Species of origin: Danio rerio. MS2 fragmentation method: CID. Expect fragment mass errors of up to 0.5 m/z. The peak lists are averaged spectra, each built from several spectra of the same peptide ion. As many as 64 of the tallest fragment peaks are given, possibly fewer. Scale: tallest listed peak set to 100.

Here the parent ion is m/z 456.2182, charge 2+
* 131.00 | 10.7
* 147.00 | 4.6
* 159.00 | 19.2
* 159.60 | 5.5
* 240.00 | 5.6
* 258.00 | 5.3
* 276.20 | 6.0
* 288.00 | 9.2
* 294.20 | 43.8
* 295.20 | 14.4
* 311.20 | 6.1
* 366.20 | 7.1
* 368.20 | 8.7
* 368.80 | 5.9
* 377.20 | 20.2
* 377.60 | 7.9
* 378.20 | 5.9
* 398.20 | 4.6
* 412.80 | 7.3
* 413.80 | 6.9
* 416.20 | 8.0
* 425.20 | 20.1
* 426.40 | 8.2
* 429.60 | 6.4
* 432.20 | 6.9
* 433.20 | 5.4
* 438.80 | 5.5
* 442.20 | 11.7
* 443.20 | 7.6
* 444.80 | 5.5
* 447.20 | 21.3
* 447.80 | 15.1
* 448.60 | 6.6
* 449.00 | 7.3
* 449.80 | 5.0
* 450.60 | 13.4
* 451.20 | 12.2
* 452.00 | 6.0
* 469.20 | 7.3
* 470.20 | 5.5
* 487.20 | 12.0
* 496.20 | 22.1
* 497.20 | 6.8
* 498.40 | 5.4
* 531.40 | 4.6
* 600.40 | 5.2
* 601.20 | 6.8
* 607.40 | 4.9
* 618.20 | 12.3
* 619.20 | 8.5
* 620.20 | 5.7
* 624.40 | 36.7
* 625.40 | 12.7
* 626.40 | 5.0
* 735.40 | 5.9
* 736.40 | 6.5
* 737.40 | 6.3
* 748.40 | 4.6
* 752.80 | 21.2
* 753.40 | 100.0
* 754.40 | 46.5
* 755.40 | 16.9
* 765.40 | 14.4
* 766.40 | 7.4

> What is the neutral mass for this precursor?
910.422 Da, where the mass equals 2 times (m/z − 1.00728).

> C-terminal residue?
The residue is lysine (K).

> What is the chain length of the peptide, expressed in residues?
Residues: 8.

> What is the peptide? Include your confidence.
SAEQAMFK
Confidence: 99%

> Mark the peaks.
147.00	y1 +K
294.20	y2 +F
425.20	y3 +M
496.20	y4 +A
624.40	y5 +Q
753.40	y6 +E
377.20	y6++
159.00	b2 +SA
288.00	b3 +E
416.20	b4 +Q
487.20	b5 +A
618.20	b6 +M
765.40	b7 +F
276.20	y2-H2O
735.40	y6-H2O
736.40	y6-NH3
368.20	y6-H2O++
398.20	b4-H2O
469.20	b5-H2O
601.20	b6-NH3
131.00	a2
447.20	precursor-H2O++
497.20	y4 M+1
625.40	y5 M+1
754.40	y6 M+1
766.40	b7 M+1